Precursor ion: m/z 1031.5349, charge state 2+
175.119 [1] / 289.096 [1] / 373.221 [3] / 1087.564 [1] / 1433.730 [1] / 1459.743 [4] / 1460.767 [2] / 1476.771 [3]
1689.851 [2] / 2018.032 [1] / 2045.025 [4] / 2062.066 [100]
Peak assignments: y1 at 175.119 | y3 at 373.221 | y12 at 1476.771 | b14 at 1689.851 | y9-17 at 1087.564 | y12-17 at 1459.743 | precursor at 2062.066
Interpretation: LAIC(+57.02)QPFQQYANVRPTR 60% / something else 40%
Neutral mass: 2061.055 Da

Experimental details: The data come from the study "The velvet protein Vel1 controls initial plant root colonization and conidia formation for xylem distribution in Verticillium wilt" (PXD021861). The sample material stems from Verticillium dahliae JR2. Experimental condition: strain: JR2; material: mycelium; medium: potato dextrose medium; time: 72 h growth; extract: GFP-Trap affinity pull-down. Protease: trypsin. Note that the instrument was Q Exactive HF. The peak lists were processed by MaxQuant, which moves fragments of known charge to their 1+ m/z.